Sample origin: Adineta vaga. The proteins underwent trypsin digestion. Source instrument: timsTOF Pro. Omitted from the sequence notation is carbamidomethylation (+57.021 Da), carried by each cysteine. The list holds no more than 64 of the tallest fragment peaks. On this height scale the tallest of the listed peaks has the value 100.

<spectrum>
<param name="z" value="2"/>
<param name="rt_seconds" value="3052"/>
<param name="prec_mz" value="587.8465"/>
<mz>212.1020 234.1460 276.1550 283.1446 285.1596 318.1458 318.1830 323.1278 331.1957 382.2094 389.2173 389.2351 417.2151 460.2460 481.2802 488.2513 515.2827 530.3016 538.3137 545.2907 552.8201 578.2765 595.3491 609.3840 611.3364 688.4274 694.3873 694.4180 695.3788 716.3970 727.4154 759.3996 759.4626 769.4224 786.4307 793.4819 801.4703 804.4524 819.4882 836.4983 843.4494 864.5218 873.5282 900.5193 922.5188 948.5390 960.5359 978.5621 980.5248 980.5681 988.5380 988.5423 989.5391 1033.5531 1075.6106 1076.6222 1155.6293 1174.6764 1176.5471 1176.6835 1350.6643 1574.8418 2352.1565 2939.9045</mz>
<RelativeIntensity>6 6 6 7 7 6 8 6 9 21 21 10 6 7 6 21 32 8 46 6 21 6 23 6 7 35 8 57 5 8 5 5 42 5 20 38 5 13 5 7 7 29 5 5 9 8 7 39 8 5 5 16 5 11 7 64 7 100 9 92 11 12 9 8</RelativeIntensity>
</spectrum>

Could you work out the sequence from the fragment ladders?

Precursor record: m/z 587.8465 | charge 2+ | neutral mass 1173.678 Da.

y series read C-terminus first; origin at water plus a proton (19.018):
y2 234.1460: +215.1282 = a gap, perhaps K + S
y? 595.3491: +361.2031 = an unresolved gap
y? 694.4180: +99.0689 = V
y? 793.4819: +99.0639 = V
y? 864.5218: +71.0399 = A
y? 978.5621: +114.0403 = N
y? 1075.6106: +97.0485 = P
MH+ exceeds the last y ion by 99.08, corresponding to V

We read the b series from the N-terminus, starting from a proton (1.007):
b? 382.2094: +381.2021 = an unresolved gap
b? 481.2802: +99.0708 = V
b? 727.4154: +246.1352 = a gap, perhaps F + V

Across the two ladders, b 727.4154 to the complement of y 595.3491: 147.07 = F
Across the two ladders, b 727.4154 to the complement of y 234.1460: 214.13 = a gap, perhaps L/I + T

The steps fix VPNAVVF<gap 214.13><gap 215.1282>, where a mass stands for residues that they leave open.

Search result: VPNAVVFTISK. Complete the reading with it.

214.13 Da is TI, whose residues add up to 214.132.
215.1282 Da is SK, whose residues add up to 215.127.
Calculated mass 1173.676 Da; observed 1173.678 Da.

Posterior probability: 0.99
Assignments: 234.1460: y2; 595.3491: y5; 694.4180: y6; 793.4819: y7; 864.5218: y8; 978.5621: y9; 1075.6106: y10; 538.3137: y10²⁺; 382.2094: b4; 481.2802: b5; 727.4154: b7; 960.5359: y9-H2O